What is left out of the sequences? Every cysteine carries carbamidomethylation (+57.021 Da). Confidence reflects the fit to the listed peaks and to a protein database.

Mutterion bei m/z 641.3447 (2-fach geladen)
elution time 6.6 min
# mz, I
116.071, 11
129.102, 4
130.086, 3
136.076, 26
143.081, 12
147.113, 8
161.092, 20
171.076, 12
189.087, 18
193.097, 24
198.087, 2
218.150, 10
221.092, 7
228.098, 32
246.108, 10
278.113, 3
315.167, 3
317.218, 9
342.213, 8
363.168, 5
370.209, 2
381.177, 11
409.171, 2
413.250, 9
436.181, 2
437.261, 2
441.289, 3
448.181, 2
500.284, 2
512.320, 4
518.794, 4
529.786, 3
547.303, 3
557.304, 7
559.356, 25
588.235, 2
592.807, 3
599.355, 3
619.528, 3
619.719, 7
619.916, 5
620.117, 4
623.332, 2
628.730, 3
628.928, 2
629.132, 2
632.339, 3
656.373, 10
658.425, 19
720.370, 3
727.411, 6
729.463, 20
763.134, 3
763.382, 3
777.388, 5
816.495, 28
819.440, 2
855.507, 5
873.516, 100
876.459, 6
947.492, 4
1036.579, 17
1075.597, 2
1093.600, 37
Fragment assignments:
m/z 873.516: y8
m/z 1093.600: y10
m/z 228.098: b3-H2O
m/z 816.495: y7
m/z 136.076: immonium Y
m/z 559.356: y4
m/z 193.097: int. GY-CO
m/z 729.463: y6
m/z 161.092: a2
m/z 658.425: y5
m/z 189.087: b2
m/z 1036.579: y9
m/z 171.076: b2-H2O
m/z 381.177: a4
m/z 218.150: y2
m/z 246.108: b3
m/z 317.218: y3
m/z 413.250: int. AVK[+114.0429]
m/z 147.113: y1
m/z 342.213: int. VK[+114.0429]
m/z 221.092: int. GY
m/z 855.507: y8-H2O
m/z 129.102: y1-H2O
m/z 512.320: int. AVK[+114.0429]V
m/z 518.794: y9++
m/z 278.113: int. GYG
m/z 315.167: int. GSAV
m/z 632.339: parent-H2O++
m/z 547.303: y10++
m/z 130.086: y1-NH3
m/z 500.284: int. SAVK[+114.0429]
m/z 437.261: y8++
m/z 448.181: b5-H2O
m/z 1075.597: y10-H2O
m/z 409.171: b4
What it could be:
1) STGYGSAVK[+114.0429]VAK	0.99
Mods: a diglycine remnant of ubiquitin on K9; Calculated mass: 1280.6725 Da; Precursor error: +1.9 ppm; Explained intensity: 80%; Backbone bonds with an ion: 10 of 11; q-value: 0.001; Protein: Alcohol dehydrogenase 1 (Adh1, P00329); Taxon: Mus musculus; Neutral mass: 1280.675 Da; Peptide ends: one end was not made by the enzyme

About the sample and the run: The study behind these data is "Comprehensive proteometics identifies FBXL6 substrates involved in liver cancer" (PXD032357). Material from Mus musculus was analysed. Sample details: material: liver tissue; health: tumour-adjacent tissue. The peptides come from proteins digested with trypsin. The measurements used Orbitrap Fusion as the mass spectrometer and HCD for fragmentation.